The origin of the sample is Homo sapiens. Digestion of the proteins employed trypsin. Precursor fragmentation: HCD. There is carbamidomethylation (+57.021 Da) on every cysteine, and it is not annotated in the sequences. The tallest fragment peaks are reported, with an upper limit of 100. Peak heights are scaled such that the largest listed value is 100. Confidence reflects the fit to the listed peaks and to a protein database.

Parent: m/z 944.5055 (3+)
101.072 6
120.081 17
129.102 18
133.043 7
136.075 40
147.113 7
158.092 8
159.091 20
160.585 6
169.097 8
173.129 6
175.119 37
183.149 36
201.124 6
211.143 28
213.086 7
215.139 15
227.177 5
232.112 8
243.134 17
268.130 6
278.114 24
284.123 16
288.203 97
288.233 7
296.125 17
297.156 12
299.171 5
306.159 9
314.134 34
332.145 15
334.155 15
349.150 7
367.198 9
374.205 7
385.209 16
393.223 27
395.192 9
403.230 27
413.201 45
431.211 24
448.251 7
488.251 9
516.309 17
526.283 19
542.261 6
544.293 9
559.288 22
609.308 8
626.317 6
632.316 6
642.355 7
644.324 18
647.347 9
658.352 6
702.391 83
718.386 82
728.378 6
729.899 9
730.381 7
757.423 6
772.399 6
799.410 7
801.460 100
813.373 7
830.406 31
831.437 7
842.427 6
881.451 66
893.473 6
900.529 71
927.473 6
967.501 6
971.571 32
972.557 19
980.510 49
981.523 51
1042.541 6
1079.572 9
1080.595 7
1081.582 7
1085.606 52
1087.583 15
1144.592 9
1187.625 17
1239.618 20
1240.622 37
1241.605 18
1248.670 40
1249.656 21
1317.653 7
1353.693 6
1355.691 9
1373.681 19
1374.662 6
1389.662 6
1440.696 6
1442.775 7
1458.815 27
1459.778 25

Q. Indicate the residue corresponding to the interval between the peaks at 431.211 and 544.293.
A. Measured gap 113.082 versus residue mass 113.084: a match to leucine or isoleucine (L/I).

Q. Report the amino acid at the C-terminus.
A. R, that is, arginine.

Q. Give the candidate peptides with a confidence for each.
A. ETTVIWDKLTGEPLYNAVVWLDLR (prob. 99%)

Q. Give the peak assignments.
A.
ion	m/z
immonium Y	136.075
y1-NH3	158.092
immonium W	159.091
TV-CO internal	173.129
y1	175.119
PL-CO internal	183.149
TV internal	201.124
PL internal	211.143
b2-H2O	213.086
LT internal	215.139
YN internal	278.114
GEP internal	284.123
y2	288.203
b3-H2O	314.134
b3	332.145
YNA internal	349.150
PLY internal	374.205
y3	403.230
b4-H2O	413.201
b4	431.211
PLYN internal	488.251
y4	516.309
b5-H2O	526.283
b5	544.293
PLYNA internal	559.288
PLYNAV internal	658.352
y5	702.391
y12^2	729.899
b6	730.381
y6	801.460
y7	900.529
y8	971.571
y9	1085.606
y19^2	1144.592
b10	1187.625
y10	1248.670
b12-H2O	1355.691
b12	1373.681
y12	1458.815
Probably co-isolated: WFLANLASGGAAGATSLCVVYPLDFAR/3 at m/z 943.15, with b2 334.155, y3 393.223, b5 632.316, y6 718.386, y7 881.451, y10 1239.618